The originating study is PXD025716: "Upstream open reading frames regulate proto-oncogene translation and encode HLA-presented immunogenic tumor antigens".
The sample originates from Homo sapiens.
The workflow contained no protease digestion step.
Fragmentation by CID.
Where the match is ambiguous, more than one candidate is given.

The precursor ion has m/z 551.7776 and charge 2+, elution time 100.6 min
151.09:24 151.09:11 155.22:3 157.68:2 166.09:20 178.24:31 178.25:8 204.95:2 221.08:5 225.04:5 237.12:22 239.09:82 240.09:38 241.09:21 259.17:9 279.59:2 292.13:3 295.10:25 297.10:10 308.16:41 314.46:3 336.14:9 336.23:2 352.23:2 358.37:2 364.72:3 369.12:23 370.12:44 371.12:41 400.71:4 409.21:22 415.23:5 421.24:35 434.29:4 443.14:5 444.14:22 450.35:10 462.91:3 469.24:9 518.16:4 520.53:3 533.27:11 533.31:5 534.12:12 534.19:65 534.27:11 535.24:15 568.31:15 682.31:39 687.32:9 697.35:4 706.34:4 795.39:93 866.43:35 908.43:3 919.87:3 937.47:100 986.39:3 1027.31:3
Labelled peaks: [(166.09, "y1 +F"), (237.12, "y2 +A"), (308.16, "y3 +A"), (421.24, "y4 +L"), (568.31, "y5 +F"), (697.35, "y6 +E"), (535.24, "b4"), (682.31, "b5 +F"), (795.39, "b6 +L"), (866.43, "b7 +A"), (937.47, "b8 +A")]
Ranked matches: {"IYEEFLAAF": "99%"}
Modified residues: none | Elemental formula: C55H75N9O15 | Mass error: +2.2 ppm | Matched intensity: 40% | Cleavages seen: 6 of 8 | From protein: U2 snRNP-associated SURP motif-containing protein (U2SURP, O15042) | Organism: Homo sapiens